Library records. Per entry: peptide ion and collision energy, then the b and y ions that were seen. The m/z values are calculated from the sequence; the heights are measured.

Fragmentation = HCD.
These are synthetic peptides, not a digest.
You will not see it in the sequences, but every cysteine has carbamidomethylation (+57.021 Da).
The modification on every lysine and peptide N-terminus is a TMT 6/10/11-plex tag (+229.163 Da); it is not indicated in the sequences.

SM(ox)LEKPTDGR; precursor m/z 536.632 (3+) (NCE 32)
BEGIN PEAKS
175.1190[50] "y1"
232.1404[1000] "y2"
317.2022[30] "b1"
451.7665[100] "y6^2"
464.2376[10] "b2"
532.3148[170] "b5^2"
545.2678[50] "y5"
572.8298[30] "y8^2"
577.3217[10] "b3"
631.3649[20] "b7^2"
646.3475[20] "y9^2"
688.8784[830] "b8^2"
706.3643[40] "b4"
717.3892[40] "b9^2"
END PEAKS

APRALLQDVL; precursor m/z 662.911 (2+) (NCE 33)
BEGIN PEAKS
132.1019[10] "y1"
231.1703[30] "y2"
301.2073[80] "b1"
369.7448[10] "b5^2"
426.2869[30] "b6^2"
490.3161[60] "b7^2"
547.8296[1000] "b8^2"
597.3638[250] "b9^2"
1024.6150[30] "y9"
1094.6520[20] "b8"
END PEAKS

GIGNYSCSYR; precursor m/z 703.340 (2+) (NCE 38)
BEGIN PEAKS
175.1190[1000] "y1"
287.1917[680] "b1"
338.1823[170] "y2"
400.2757[390] "b2"
425.2143[180] "y3"
457.2972[200] "b3"
571.3401[920] "b4"
585.2449[110] "y4"
672.2770[140] "y5"
734.4034[440] "b5"
821.4355[420] "b6"
835.3403[140] "y6"
949.3832[100] "y7"
981.4661[210] "b7"
1006.4047[390] "y8"
1068.4982[260] "b8"
1119.4888[150] "y9"
END PEAKS

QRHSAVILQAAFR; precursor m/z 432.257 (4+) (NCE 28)
BEGIN PEAKS
120.0811[30] "immonium F"
175.1190[80] "y1"
232.6344[10] "y4^2"
322.1874[80] "y2"
393.2245[180] "y3"
405.2326[170] "b5^2"
454.7668[790] "b6^2"
464.2616[400] "y4"
511.3088[1000] "b7^2"
567.8509[340] "b8^2"
592.3202[150] "y5"
631.8802[80] "b9^2"
705.4042[20] "y6"
908.5264[10] "b6"
END PEAKS

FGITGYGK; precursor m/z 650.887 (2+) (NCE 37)
BEGIN PEAKS
376.2757[250] "y1"
377.2386[530] "b1"
433.2972[610] "y2"
434.2601[860] "b2"
547.3442[640] "b3"
596.3605[270] "y3"
648.3918[370] "b4"
653.3820[710] "y4"
705.4133[320] "b5"
754.4297[1000] "y5"
867.5137[190] "y6"
868.4766[290] "b6"
924.5352[720] "y7"
END PEAKS

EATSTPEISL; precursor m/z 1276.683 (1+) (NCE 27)
BEGIN PEAKS
359.2128[70] "b1"
430.2499[100] "b2"
531.2976[160] "b3"
558.3134[100] "y5"
618.3297[200] "b4"
659.3610[30] "y6"
719.3773[1000] "b5"
918.4778[10] "y9"
945.4727[270] "b7"
1058.5568[410] "b8"
1145.5887[160] "b9"
END PEAKS

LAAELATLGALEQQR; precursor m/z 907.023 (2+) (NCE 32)
BEGIN PEAKS
175.1190[310] "y1"
303.1775[70] "y2"
343.2543[910] "b1"
414.2914[720] "b2"
431.2361[400] "y3"
485.3285[530] "b3"
560.2787[120] "y4"
614.3711[1000] "b4"
673.3628[110] "y5"
727.4551[700] "b5"
744.3999[140] "y6"
798.4922[600] "b6"
801.4213[670] "y7"
899.5400[530] "b7"
914.5054[300] "y8"
1012.6240[230] "b8"
1015.5531[570] "y9"
1069.6455[260] "b9"
1086.5902[740] "y10"
1140.6826[260] "b10"
1199.6743[590] "y11"
1253.7666[130] "b11"
1328.7168[390] "y12"
1382.8092[200] "b12"
1399.7540[580] "y13"
1470.7911[850] "y14"
1510.8678[50] "b13"
1638.9264[100] "b14"
END PEAKS

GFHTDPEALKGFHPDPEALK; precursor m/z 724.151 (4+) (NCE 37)
BEGIN PEAKS
286.1631[60] "b3^2"
287.1917[40] "b1"
336.6870[40] "b4^2"
376.2757[430] "y1"
393.7498[420] "y5^2"
394.2004[340] "b5^2"
434.2601[150] "b2"
451.2632[20] "y6^2"
489.3598[270] "y2"
499.7896[70] "y7^2"
507.2481[90] "b7^2"
518.9609[30] "b10^3"
537.9680[120] "b11^3"
542.7667[70] "b8^2"
560.3969[390] "y3"
568.3191[30] "y8^2"
571.3190[110] "b3"
586.9908[20] "b12^3"
627.7048[40] "y13^3"
632.6771[100] "b13^3"
670.3640[20] "y10^2"
672.3667[50] "b4"
689.4395[140] "y4"
703.0699[360] "y15^3"
777.9377[100] "b10^2"
786.4922[1000] "y5"
806.4484[80] "b11^2"
848.9930[30] "y11^2"
879.9826[240] "b12^2"
901.5192[80] "y6"
905.5350[30] "y12^2"
948.5121[190] "b13^2"
998.5720[180] "y7"
1054.1012[30] "y15^2"
1054.5519[90] "b15^2"
END PEAKS

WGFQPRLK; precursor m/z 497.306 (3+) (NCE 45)
BEGIN PEAKS
371.7605[90] "y4^2"
376.2757[610] "y1"
416.2495[290] "b1"
435.7898[10] "y5^2"
473.2710[1000] "b2"
489.3598[510] "y2"
501.2796[40] "b6^2"
509.3240[10] "y6^2"
537.8347[100] "y7^2"
620.3394[480] "b3"
742.5137[60] "y4"
748.3979[230] "b4"
845.4507[50] "b5"
870.5723[10] "y5"
1017.6407[10] "y6"
1074.6621[80] "y7"
END PEAKS

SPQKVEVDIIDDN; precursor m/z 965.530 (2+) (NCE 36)
BEGIN PEAKS
317.2022[140] "b1"
542.3136[10] "b3"
564.3448[200] "b6^2"
613.8791[80] "b7^2"
671.3926[1000] "b8^2"
727.9346[160] "b9^2"
784.4766[50] "b10^2"
841.9901[90] "b11^2"
899.5035[50] "b12^2"
998.6399[10] "b5"
1127.6825[10] "b6"
1341.7778[20] "b8"
END PEAKS